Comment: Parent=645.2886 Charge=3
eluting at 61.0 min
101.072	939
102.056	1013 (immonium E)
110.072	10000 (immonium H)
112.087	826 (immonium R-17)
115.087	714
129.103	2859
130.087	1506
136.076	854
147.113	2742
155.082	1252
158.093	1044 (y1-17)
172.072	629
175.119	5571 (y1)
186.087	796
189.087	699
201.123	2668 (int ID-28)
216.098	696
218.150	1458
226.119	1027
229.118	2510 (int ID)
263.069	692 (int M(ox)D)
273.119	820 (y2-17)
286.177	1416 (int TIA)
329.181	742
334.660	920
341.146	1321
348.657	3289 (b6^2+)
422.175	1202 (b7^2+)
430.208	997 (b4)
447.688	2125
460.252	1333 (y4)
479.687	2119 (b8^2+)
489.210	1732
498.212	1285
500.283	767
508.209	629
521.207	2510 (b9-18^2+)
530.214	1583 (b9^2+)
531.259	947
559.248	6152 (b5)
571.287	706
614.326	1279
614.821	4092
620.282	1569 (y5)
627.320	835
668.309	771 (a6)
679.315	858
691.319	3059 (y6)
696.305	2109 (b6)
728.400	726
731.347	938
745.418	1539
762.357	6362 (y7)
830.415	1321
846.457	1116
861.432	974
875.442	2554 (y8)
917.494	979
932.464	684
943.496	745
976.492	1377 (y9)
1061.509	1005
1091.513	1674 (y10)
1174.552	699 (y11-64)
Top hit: RDSAEHM(ox)DTIAAC(cam)GIDR
Conf.: very strong
PTMs: oxidation on M7 and carbamidomethylation on C13
Chemical formula: C75H124N26O30S2
Calculated mass: 1932.8418 Da
Mass error: +1.1 ppm
Explained intensity: 60%
Species: Bordetella bronchiseptica
Residues whose order the peaks leave open: R1-A4, G14-D16

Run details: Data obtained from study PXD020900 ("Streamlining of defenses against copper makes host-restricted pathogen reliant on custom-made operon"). The sample comes from Bordetella bronchiseptica. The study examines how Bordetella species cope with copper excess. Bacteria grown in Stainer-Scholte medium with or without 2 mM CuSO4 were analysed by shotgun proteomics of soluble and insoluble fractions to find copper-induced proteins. Conditions of this sample: material: cells; medium: Stainer-Scholte medium. Enzyme used for proteolysis: trypsin. These spectra were measured on Q Exactive.